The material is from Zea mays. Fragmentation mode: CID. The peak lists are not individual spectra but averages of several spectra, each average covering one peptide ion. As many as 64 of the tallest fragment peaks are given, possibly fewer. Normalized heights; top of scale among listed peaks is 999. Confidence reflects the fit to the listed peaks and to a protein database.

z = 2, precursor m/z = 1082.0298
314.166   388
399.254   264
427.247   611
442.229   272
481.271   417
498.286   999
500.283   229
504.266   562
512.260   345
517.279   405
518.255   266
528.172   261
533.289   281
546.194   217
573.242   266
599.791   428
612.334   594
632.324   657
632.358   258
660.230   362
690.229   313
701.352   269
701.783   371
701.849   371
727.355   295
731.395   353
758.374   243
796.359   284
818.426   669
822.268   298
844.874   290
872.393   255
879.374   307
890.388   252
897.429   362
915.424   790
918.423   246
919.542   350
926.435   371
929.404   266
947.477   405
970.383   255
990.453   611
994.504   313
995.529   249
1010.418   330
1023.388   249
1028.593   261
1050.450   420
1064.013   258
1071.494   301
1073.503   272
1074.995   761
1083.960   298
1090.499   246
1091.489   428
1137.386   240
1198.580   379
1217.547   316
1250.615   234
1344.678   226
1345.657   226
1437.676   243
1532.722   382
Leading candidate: ALEIAGGDSTSSQQSVQEVTR
Posterior probability: 0.99
Other candidates: -
Modifications: none; Molecular formula: C87H147N27O37; Share of listed intensity explained: 34%; Stretches of unproven order: A1-E3, S9-T10, S11-Q13, E18-R21
Explained peaks: b3 (314.17); a4 (399.25); b4 (427.25); b5 (498.29); y4 (504.27); b7 (612.33); y5 (632.32); b8 (727.36); y6 (731.40); b9-H2O (796.36); y7 (818.43); b10-H2O (897.43); b10 (915.42); b12-H2O (1071.49); precursor-NH3++ (1073.50); b13 (1217.55)